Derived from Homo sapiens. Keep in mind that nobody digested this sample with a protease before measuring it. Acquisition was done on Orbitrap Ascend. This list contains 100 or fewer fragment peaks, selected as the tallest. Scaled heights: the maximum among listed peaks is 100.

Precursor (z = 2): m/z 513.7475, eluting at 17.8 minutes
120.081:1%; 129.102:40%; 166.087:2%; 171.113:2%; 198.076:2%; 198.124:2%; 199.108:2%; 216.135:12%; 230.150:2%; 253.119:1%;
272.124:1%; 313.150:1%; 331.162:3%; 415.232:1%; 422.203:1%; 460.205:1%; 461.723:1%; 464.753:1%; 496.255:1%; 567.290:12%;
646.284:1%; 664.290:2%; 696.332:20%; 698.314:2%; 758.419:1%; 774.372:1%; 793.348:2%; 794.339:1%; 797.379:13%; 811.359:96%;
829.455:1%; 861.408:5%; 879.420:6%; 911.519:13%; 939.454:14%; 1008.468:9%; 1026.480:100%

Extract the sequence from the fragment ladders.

The 2+ precursor at m/z 513.7475 corresponds to a neutral mass of 1025.480 Da.

y ions: C-terminus first, starting mass water plus a proton (19.018):
y1 166.087: +147.069 = F
y2 253.119: +87.032 = S
y4 496.255: +243.136 = a gap that may be D + K, or R + S (this step gives no order)
y5 567.290: +71.035 = A
y6 696.332: +129.042 = E
y7 811.359: +115.027 = D
y8 939.454: +128.095 = K
Between the last y ion and the whole peptide (MH+): 87.03 = S

For the b series, read from the N-terminus and start from a proton (1.007):
b2 216.135: +215.128 = a gap that may be K + S (this step gives no order)
b3 331.162: +115.027 = D
b4 460.205: +129.043 = E
b ion 774.372: +314.167 = a gap that may be K + W (this step gives no order)
b ion 861.408: +87.036 = S
(MH+ - H2O) less the final b ion: 147.07 = F

These singly charged ions give only part of the sequence: SKDEA{243.136}SF.

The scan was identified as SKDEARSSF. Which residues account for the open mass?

The gap of 243.136 is RS, calculated 243.133.
Whole peptide: calculated 1025.478 Da, measured 1025.480.

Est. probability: 0.99
Peaks accounted for: 811.36 is y7, 696.33 is y6, 939.45 is y8, 567.29 is y5, 216.14 is b2, 861.41 is b8, 331.16 is b3, 198.12 is b2-H2O, 793.35 is y7-H2O, 199.11 is b2-NH3, 166.09 is y1, 496.26 is y4, 794.34 is y7-NH3, 774.37 is b7, 313.15 is b3-H2O, 253.12 is y2, 460.21 is b4, 461.72 is y8-NH3^2+, 120.08 is immonium F, 422.20 is b8-H2O^2+